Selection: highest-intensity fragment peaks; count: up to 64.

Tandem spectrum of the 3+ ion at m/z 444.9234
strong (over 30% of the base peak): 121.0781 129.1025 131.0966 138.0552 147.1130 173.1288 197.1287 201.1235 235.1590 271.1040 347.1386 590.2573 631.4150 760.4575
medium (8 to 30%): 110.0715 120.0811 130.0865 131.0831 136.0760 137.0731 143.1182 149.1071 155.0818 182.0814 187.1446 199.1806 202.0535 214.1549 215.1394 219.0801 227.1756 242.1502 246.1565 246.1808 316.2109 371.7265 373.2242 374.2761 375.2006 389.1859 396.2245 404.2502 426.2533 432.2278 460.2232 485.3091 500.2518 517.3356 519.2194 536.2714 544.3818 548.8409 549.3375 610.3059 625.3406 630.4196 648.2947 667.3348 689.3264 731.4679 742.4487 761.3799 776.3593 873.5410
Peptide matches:
1. AM[Oxidation]QLLESGLKVK (confidence 99%)
Calculated mass: 1331.7483 Da
Precursor mass error: +0.1 ppm
Intensity explained: 37%
Neutral mass: 1331.748 Da
Ion assignments:
129.1025 → y1-18
631.4150 → y6
147.1130 → y1
760.4575 → y7
347.1386 → b3
130.0865 → y1-17
460.2232 → b4
544.3818 → y5
549.3375 → y10-17(2+)
155.0818 → b2-64
873.5410 → y8
548.8409 → y10-18(2+)
219.0801 → b2
316.2109 → y6(2+)
246.1808 → y2
742.4487 → y7-18
374.2761 → y3
371.7265 → y7-18(2+)
389.1859 → M[Oxidation]QL internal
396.2245 → b4-64
432.2278 → a4

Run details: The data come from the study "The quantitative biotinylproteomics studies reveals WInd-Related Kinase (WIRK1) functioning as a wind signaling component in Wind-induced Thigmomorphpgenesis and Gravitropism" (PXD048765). Sampled organism(s): Arabidopsis thaliana. Sample details: material: aerial parts; treatment: wind 4 m/s for 5 min; genotype: MKK1-TurboID transgenic. Acquired on Orbitrap Fusion Lumos.